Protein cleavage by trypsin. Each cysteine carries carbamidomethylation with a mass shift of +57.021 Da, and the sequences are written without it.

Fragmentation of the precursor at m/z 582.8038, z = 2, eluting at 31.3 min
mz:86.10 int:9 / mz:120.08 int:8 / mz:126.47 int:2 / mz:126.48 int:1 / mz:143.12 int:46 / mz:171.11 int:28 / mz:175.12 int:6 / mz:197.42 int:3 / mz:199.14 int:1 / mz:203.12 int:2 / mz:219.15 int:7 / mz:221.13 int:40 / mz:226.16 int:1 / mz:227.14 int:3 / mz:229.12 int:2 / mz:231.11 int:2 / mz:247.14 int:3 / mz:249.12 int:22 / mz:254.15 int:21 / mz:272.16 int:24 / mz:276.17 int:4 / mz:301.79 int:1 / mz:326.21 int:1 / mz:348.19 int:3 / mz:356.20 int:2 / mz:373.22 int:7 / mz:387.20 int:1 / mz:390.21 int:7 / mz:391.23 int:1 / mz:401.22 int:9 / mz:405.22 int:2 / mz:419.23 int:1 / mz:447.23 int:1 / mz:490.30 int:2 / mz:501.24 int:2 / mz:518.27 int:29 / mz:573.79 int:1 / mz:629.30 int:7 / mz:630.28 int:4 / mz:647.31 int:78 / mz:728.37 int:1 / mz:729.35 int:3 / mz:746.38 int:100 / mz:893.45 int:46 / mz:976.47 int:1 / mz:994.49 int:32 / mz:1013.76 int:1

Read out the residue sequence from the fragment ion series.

Converting the precursor at m/z 582.8038 (2+) to neutral mass gives 1163.593 Da.

Starting from water plus a proton (19.018), the y series reads from the C-terminus:
y1 175.12: +156.10 = R
y2 276.17: +101.05 = T
y3 390.21: +114.04 = N
y4 518.27: +128.06 = Q
y5 647.31: +129.04 = E
y6 746.38: +99.07 = V
y7 893.45: +147.07 = F
y8 994.49: +101.04 = T
Interval from the last y ion to the full peptide (MH+): 170.11 = a gap (could be A + V, or G + L/I, in either order)

b series, read from the N-terminus, starting from a proton (1.007):
b2 171.11: +170.10 = a gap (could be A + V, or G + L/I, in either order)
b3 272.16: +101.05 = T
b4 419.23: +147.07 = F

The steps fix [gap 170.10]TFVEQNTR, where a mass stands for residues that they leave open.

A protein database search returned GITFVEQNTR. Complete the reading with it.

- GI: calculated 170.106, observed 170.10
Whole peptide: calculated 1163.593 Da, measured 1163.593.

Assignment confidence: 0.99
Peak assignments: 746.38 y6; 647.31 y5; 893.45 y7; 143.12 a2; 221.13 TF-CO internal; 994.49 y8; 518.27 y4; 171.11 b2; 272.16 b3; 249.12 TF internal; 254.15 b3-H2O; 401.22 b4-H2O; 86.10 Imm-L/I; 120.08 Imm-F; 219.15 FV-CO internal; 390.21 y3; 629.30 y5-H2O; 175.12 y1; 276.17 y2; 630.28 y5-NH3; 729.35 y6-NH3; 247.14 FV internal; 348.19 TFV internal; 229.12 VE internal; 501.24 y4-NH3; 231.11 TF-H2O internal; 728.37 y6-H2O; 419.23 b4; 573.79 prec-H2O^2; 447.23 y7^2; 391.23 a4